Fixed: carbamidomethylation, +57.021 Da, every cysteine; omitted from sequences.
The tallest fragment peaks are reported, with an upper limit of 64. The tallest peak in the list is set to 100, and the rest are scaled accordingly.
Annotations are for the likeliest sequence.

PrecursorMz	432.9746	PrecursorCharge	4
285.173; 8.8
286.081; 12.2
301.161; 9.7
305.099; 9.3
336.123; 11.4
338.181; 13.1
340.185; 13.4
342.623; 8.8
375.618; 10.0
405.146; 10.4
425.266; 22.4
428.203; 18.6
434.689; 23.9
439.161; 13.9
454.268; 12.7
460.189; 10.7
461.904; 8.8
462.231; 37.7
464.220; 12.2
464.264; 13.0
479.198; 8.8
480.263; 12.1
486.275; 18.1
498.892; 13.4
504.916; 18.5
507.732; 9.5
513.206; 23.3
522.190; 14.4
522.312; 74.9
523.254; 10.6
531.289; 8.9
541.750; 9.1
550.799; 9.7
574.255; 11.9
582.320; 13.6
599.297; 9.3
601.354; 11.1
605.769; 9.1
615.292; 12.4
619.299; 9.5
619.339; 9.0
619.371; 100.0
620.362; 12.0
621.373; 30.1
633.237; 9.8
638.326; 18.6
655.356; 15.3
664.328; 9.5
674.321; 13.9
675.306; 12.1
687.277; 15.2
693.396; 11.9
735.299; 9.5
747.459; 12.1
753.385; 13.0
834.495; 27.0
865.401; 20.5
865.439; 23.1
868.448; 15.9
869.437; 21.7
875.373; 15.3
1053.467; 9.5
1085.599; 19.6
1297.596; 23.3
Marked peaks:
* 425.266 = y3+
* 522.312 = y4+
* 619.371 = y5+
* 747.459 = y6+
* 834.495 = y7+
* 486.275 = y8++
* 550.799 = y9++
Match: SLQQGDEHSKPPHLR - 99%
Modifications: none | Calculated monoisotopic mass: 1727.8703 Da | Intensity explained: 25% | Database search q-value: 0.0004 | Species: Mus musculus | Precursor neutral mass: 1727.869 Da

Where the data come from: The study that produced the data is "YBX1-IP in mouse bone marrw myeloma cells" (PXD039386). Origin (species): Mus musculus. Experimental condition: material: bone marrow myeloma cells; treatment: immunoprecipitation with anti-YBX1 antibody; extract: YBX1 immunoprecipitate, in-gel trypsin digest. The sample was digested using trypsin. Spectra were recorded on Q Exactive HF using CID fragmentation.